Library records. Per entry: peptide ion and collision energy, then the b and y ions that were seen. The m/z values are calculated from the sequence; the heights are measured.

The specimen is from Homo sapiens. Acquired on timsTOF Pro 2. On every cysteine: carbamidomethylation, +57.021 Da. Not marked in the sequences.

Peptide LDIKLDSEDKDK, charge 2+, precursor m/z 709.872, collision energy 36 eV
721.3363 (I=1.00) y6
342.2024 (I=0.83) b3
390.2347 (I=0.83) y3
1077.5422 (I=0.55) y9
262.1397 (I=0.51) y2
470.2973 (I=0.43) b4
634.3043 (I=0.36) y5
949.4473 (I=0.35) y8
229.1183 (I=0.29) b2
583.3813 (I=0.17) b5
1157.6049 (I=0.17) b10
1190.6263 (I=0.16) y10
836.3632 (I=0.14) y7
1029.5099 (I=0.14) b9

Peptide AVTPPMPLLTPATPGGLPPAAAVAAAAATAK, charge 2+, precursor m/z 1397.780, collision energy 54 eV
603.3461 (I=1.00) y7
1180.6685 (I=0.97) y14
1290.7126 (I=0.73) b13
1504.8483 (I=0.62) y18
1021.5751 (I=0.59) b10
1501.8083 (I=0.51) b16
461.2718 (I=0.31) y5
920.5274 (I=0.31) b9
807.4433 (I=0.30) b8
1189.6649 (I=0.18) b12
390.2347 (I=0.15) y4
597.3065 (I=0.14) b6

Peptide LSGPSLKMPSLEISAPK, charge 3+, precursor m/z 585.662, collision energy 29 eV
683.4086 (I=1.00) b7
536.7890 (I=0.92) y10++
600.8365 (I=0.76) y11++
644.3614 (I=0.60) y6
757.4454 (I=0.54) y7
471.2687 (I=0.50) y9++
515.3188 (I=0.44) y5
814.4492 (I=0.40) b8
201.1234 (I=0.38) b2
258.1448 (I=0.35) b3
844.4775 (I=0.29) y8
1072.5707 (I=0.29) y10
402.2347 (I=0.27) y4
315.2027 (I=0.25) y3
777.9316 (I=0.25) y15++
821.4476 (I=0.24) y16++
555.3137 (I=0.15) b6
1200.6656 (I=0.15) y11
355.1976 (I=0.14) b4
941.5302 (I=0.13) y9
1400.7817 (I=0.12) y13

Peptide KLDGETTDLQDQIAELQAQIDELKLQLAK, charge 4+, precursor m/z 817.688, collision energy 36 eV
350.7394 (I=1.00) y6++
962.5593 (I=0.95) y17++
551.2748 (I=0.93) b10++
700.4716 (I=0.76) y6
331.2340 (I=0.74) y3
860.3996 (I=0.72) b8
1084.1021 (I=0.67) y19++
487.2455 (I=0.61) b9++
906.0173 (I=0.61) y16++
749.4354 (I=0.57) y13++
870.4987 (I=0.57) y15++
1026.5886 (I=0.51) y18++
1101.5422 (I=0.51) b10
973.4836 (I=0.50) b9
1170.7092 (I=0.50) y10
543.2773 (I=0.46) b5
813.5557 (I=0.45) y7
685.4061 (I=0.43) y12++
608.7882 (I=0.39) b11++
1344.6278 (I=0.39) b12
430.7034 (I=0.38) b8++
1216.5692 (I=0.38) b11
529.3162 (I=0.34) y9++
649.8876 (I=0.28) y11++
1057.6252 (I=0.28) y9
942.5983 (I=0.27) y8
644.3250 (I=0.23) b6
729.3596 (I=0.23) b13++
1497.8635 (I=0.22) y13
672.8175 (I=0.21) b12++
745.3727 (I=0.11) b7
805.9774 (I=0.11) y14++
1369.8049 (I=0.11) y12

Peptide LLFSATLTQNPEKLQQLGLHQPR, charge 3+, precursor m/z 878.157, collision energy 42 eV
772.4388 (I=1.00) y13++
1000.5554 (I=0.91) y17++
1203.6481 (I=0.78) y21++
1260.1901 (I=0.66) y22++
948.5374 (I=0.64) y8
707.3947 (I=0.62) y6
829.4603 (I=0.62) y14++
820.4788 (I=0.59) y7
537.2892 (I=0.47) y4
1130.1139 (I=0.41) y20++
893.4896 (I=0.39) y15++
400.2303 (I=0.36) y3
272.1717 (I=0.34) y2
1186.6466 (I=0.33) b11
1086.5978 (I=0.31) y19++
374.2438 (I=0.20) b3
1051.0792 (I=0.20) y18++
944.0134 (I=0.19) y16++
227.1754 (I=0.17) b2

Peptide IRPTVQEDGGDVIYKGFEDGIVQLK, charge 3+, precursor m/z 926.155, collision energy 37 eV
939.4894 (I=1.00) b8
836.4387 (I=0.76) b15++
1195.1053 (I=0.76) b22++
1105.5524 (I=0.73) y20++
1380.7118 (I=0.67) b13
755.4192 (I=0.59) y13++
690.8595 (I=0.51) b13++
487.3239 (I=0.49) y4
1254.1368 (I=0.47) y23++
1233.6837 (I=0.46) y11
1060.5184 (I=0.44) b19++
1168.5593 (I=0.33) b11
567.3613 (I=0.32) b5
657.4294 (I=0.32) y6
584.7833 (I=0.29) b11++
617.3455 (I=0.27) y11++
1105.5887 (I=0.19) y10
1315.6766 (I=0.14) b24++
1267.6277 (I=0.13) b12
1396.7471 (I=0.13) y12

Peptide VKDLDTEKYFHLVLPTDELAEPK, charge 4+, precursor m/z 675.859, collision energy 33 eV
999.4993 (I=1.00) y9
500.2533 (I=0.98) y9++
688.8459 (I=0.82) b11++
794.9221 (I=0.78) b13++
851.4642 (I=0.71) b14++
571.3086 (I=0.67) b5
1164.6097 (I=0.59) b20++
801.3989 (I=0.57) y7
244.1656 (I=0.46) y2
557.3293 (I=0.44) y5
620.3164 (I=0.34) b10++
745.3879 (I=0.34) b12++
444.2453 (I=0.33) y4
343.1976 (I=0.32) b3
1072.5492 (I=0.32) b18++
1376.6844 (I=0.30) b11
686.3719 (I=0.29) y6
456.2816 (I=0.28) b4
731.4010 (I=0.28) y13++
1211.6519 (I=0.28) y11
373.2082 (I=0.26) y3
1092.5571 (I=0.26) b9
902.4465 (I=0.17) y8
929.4938 (I=0.12) b8

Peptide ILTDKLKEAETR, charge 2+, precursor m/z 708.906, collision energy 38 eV
476.2463 (I=1.00) y4
846.4680 (I=0.74) y7
684.4291 (I=0.57) b6
571.3450 (I=0.54) b5
1190.6376 (I=0.48) y10
941.5666 (I=0.45) b8
605.2889 (I=0.41) y5
276.1666 (I=0.39) y2
974.5629 (I=0.39) y8
443.2500 (I=0.35) b4
1242.6940 (I=0.20) b11
812.5240 (I=0.16) b7
733.3839 (I=0.09) y6
1089.5898 (I=0.09) y9
1141.6464 (I=0.09) b10
1303.7216 (I=0.08) y11

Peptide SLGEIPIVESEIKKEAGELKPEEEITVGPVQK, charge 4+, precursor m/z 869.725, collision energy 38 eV
387.1874 (I=1.00) b4
912.4911 (I=0.65) y17++
826.9589 (I=0.53) b15++
1025.5514 (I=0.49) b10
528.3140 (I=0.48) y5
500.2715 (I=0.41) b5
1395.7729 (I=0.39) b13
876.9725 (I=0.36) y16++
1325.6947 (I=0.35) y12
1652.9105 (I=0.35) b15
597.3243 (I=0.31) b6
762.4376 (I=0.29) b14++
848.4618 (I=0.29) y15++
1440.2842 (I=0.29) y26++
201.1234 (I=0.23) b2
728.4301 (I=0.21) y7
1383.7422 (I=0.18) y25++
258.1448 (I=0.18) b3
663.3510 (I=0.18) y12++
1041.0599 (I=0.18) y19++
1253.6680 (I=0.17) b23++
1374.7313 (I=0.17) b25++
1105.1073 (I=0.16) y20++
1269.6866 (I=0.16) y23++
1267.6780 (I=0.10) b12
471.2926 (I=0.09) y4
970.5568 (I=0.09) y9
1226.1707 (I=0.09) y22++
1228.6420 (I=0.08) y11
1334.2080 (I=0.08) y24++
1488.8107 (I=0.08) y27++